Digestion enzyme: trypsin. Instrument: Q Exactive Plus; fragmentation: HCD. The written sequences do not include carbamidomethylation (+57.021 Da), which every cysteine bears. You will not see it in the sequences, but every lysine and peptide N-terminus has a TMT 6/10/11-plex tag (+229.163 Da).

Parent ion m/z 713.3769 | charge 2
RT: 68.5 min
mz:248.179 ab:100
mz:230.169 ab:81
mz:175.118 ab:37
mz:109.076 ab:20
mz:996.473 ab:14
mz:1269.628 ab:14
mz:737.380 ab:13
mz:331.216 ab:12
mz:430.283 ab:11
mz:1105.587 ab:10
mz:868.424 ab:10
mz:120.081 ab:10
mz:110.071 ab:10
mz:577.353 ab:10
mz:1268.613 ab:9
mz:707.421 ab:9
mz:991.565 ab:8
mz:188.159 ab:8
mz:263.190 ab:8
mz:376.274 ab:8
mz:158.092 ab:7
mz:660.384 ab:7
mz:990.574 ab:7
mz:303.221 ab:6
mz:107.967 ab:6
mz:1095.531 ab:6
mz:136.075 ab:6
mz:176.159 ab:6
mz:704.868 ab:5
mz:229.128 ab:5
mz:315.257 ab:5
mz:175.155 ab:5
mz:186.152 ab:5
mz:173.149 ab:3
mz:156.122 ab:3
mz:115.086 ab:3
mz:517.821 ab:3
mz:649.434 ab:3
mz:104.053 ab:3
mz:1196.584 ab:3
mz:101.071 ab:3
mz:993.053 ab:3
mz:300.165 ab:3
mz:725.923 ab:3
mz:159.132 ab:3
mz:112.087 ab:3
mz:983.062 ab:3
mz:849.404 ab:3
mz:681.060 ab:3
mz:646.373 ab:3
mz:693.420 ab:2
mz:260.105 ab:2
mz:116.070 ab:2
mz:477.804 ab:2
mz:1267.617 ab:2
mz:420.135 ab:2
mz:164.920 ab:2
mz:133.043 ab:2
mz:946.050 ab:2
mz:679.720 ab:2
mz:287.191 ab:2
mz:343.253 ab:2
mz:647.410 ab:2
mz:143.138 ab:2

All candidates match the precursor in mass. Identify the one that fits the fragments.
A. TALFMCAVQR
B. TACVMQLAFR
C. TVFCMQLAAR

C, namely TVFCMQLAAR. Matches among the b and y ions: 3 for A, 3 for B and 9 for C.

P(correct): 99%
Annotation:
230.169: whole tag
175.118: y_1
996.473: b_6
737.380: b_4
331.216: b_1
430.283: b_2
868.424: b_5
120.081: immonium F
577.353: b_3
158.092: y_1-NH3
303.221: a_1
1095.531: y_9
704.868: precursor-NH3²⁺
229.128: y_2-NH3
104.053: immonium M
101.071: immonium Q
300.165: y_3-NH3
112.087: immonium R-NH3
849.404: y_7
420.135: int(CMQ)
133.043: immonium C(cam)